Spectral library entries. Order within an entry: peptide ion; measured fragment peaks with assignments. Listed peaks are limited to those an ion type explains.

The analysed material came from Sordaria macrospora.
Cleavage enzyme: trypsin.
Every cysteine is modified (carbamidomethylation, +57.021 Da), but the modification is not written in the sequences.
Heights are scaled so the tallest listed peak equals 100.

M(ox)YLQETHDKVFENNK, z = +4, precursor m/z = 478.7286
136.076 50 immonium Y
147.113 12 y1
239.113 6 int TH
244.130 10 y2-NH3
253.092 7 int HD
261.157 12 y2
277.118 8 int FE
283.110 30 a2
311.105 6 b2
326.158 6 y5++
358.175 11 y3-NH3
360.191 12 b3-CH4SO
375.199 24 y3
424.188 8 b3
486.229 21 y4-H2O
488.248 10 y8-H2O++
504.241 27 y4
651.311 60 y5
750.375 36 y6
878.466 7 y7
1098.525 8 b9-CH4SO
1130.561 33 y9
1231.593 43 y10
1342.615 9 y11-H2O
1471.681 100 y12-NH3
1488.709 8 y12
Confidence in the match: 99%

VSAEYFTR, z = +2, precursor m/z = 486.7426
72.081 100 immonium V
74.061 4 immonium T
84.045 6 immonium E-H2O
102.055 4 immonium E
120.081 13 immonium F
136.075 27 immonium Y
158.092 2 y1-NH3
159.076 6 int SA
159.113 29 a2
169.097 13 b2-H2O
173.092 5 int AE-CO
175.119 28 y1
187.107 20 b2
201.086 5 int AE
240.134 9 b3-H2O
249.124 3 int FT
288.120 3 int SAE
387.183 2 b4
423.234 12 y3
586.297 34 y4
715.341 17 y5
786.378 32 y6
855.391 3 y7-H2O
873.409 47 y7
Confidence in the match: 99%

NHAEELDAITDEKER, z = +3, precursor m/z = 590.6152
157.134 3 int AI-CO
173.092 2 int AE-CO
175.119 12 y1
185.128 2 int AI
201.087 6 int AE
215.139 4 int IT
217.081 3 int TD
224.114 3 a2
229.118 2 int LD
235.082 17 b2-NH3
252.109 25 b2
272.148 1 y4-H2O++
304.161 4 y2
306.121 2 b3-NH3
323.146 8 b3
330.130 4 int AEE
389.190 12 y6++
405.175 4 b7++
432.257 7 y3
435.165 1 b4-NH3
452.189 7 b4
481.252 2 y8++
538.766 1 y9++
543.286 2 y4-H2O
544.275 1 y4-NH3
561.300 24 y4
564.206 2 b5-NH3
581.232 16 b5
584.945 2 prec-NH3+++
676.324 27 y5
694.313 8 b6
724.344 2 y12++
760.352 5 y6-NH3
777.372 100 y6
792.312 7 b7-NH3
809.342 30 b7
852.383 4 a8
862.363 2 b8-H2O
863.357 6 b8-NH3
880.377 41 b8
890.458 17 y7
961.495 13 y8
993.459 2 b9
1076.522 13 y9
1189.596 3 y10
1769.831 5 prec
Confidence in the match: 99%

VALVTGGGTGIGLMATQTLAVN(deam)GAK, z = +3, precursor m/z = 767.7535
171.113 40 b2
185.165 11 int LV-CO
201.123 6 y2-NH3
212.103 6 int TQ-H2O
213.159 6 int LV
218.149 6 y2
230.113 12 int TQ
275.170 30 y3
284.197 73 b3
355.271 16 a4
383.267 18 b4
385.244 7 int ALVT
390.198 100 y4
466.302 7 b5-H2O
484.313 8 b5
489.267 42 y5
560.306 61 y6
673.388 43 y7
756.428 10 b9
774.435 75 y8
795.441 11 b10-H2O
813.451 16 b10
884.475 6 y9-H2O
885.475 17 y9-NH3
902.493 29 y9
983.553 39 b12
985.524 13 y10-H2O
1003.541 54 y10
1056.569 22 y11-H2O
1074.579 53 y11
1096.633 24 b13
1205.619 31 y12
1358.693 15 y14-NH3
1375.717 10 y14
Confidence in the match: 99%

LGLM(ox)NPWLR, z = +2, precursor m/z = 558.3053
86.097 100 immonium L/I
143.118 10 a2
158.093 2 y1-NH3
171.112 11 b2
175.119 25 y1
261.126 7 int LM(ox)
262.086 9 int M(ox)N
284.139 2 int PW
284.198 12 b3
288.203 9 y2
318.148 4 int GLM(ox)
375.172 2 int LM(ox)N
384.712 2 y6-CH4SO++
416.710 3 y6++
431.233 5 b4
432.193 2 int GLM(ox)N
441.255 2 y7-CH4SO++
473.254 2 y7++
474.281 8 y3
554.310 4 y4-NH3
571.334 73 y4
668.349 4 y5-NH3
685.378 59 y5
768.417 23 y6-CH4SO
832.414 30 y6
938.519 21 y8-CH4SO
945.495 4 y7
1002.518 15 y8
Confidence in the match: 99%